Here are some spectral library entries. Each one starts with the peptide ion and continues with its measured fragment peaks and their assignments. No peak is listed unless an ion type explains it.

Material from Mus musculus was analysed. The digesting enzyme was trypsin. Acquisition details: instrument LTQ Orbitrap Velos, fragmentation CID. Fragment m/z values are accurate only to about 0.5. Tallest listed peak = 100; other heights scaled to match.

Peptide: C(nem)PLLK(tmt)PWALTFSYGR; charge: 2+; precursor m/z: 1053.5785
439.31[7][b3] 629.24[5][y5] 730.36[8][y6] 778.29[20][y11²⁺] 834.90[18][y12²⁺]
843.39[9][y7] 881.51[24][a5] 891.49[6][b5-H2O] 909.52[93][b5] 914.46[8][y8]
939.76[7][y14²⁺] 1100.47[5][y9] 1164.60[5][a7] 1180.46[8][y10-NH3] 1192.60[7][b7]
1197.50[100][y10] 1263.69[10][b8] 1376.76[9][b9] 1477.76[5][b10] 1478.85[4][b10 iso1]
1554.79[5][y11] 1607.78[4][b11-NH3]
Estimated confidence: 99%